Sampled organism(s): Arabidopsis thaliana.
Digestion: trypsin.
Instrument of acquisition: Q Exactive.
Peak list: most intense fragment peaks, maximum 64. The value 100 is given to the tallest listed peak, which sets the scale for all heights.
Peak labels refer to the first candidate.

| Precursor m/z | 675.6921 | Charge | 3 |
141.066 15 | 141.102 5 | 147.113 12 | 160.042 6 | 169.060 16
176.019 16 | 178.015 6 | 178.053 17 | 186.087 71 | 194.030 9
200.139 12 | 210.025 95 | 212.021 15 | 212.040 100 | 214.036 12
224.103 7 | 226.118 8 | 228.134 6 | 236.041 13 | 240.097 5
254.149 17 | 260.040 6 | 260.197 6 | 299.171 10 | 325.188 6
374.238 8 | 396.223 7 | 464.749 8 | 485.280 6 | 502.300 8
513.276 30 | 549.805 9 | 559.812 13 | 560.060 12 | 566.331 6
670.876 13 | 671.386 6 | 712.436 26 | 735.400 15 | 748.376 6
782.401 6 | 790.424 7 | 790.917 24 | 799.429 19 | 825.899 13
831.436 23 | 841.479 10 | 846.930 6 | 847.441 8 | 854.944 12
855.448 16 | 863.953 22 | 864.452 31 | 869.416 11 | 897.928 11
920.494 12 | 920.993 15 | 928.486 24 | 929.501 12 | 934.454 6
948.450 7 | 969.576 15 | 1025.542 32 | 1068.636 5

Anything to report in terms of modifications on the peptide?
No modification to report.

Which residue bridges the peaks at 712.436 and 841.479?
It works out to 129.043, which fits glutamate (E) (residue mass 129.043).

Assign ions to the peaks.
- 147.113: y1+
- 260.197: y2+
- 374.238: y3+
- 502.300: y4+
- 712.436: y6+
- 841.479: y7+
- 969.576: y8+
- 1068.636: y9+
- 670.876: y12++
- 735.400: y13++
- 799.429: y14++
- 863.953: y15++
- 920.494: y16++
- 186.087: b2+
- 299.171: b3+
- 790.424: y14-H2O++
- 790.917: y14-NH3++
- 854.944: y15-H2O++
- 855.448: y15-NH3++
- 169.060: b2-NH3+
- 566.331: PIQNI internal
- 864.452: y15++ isotope
- 920.993: y16++ isotope

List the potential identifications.
ANIEQEGNTVKEPIQNIK
Confidence: 0.99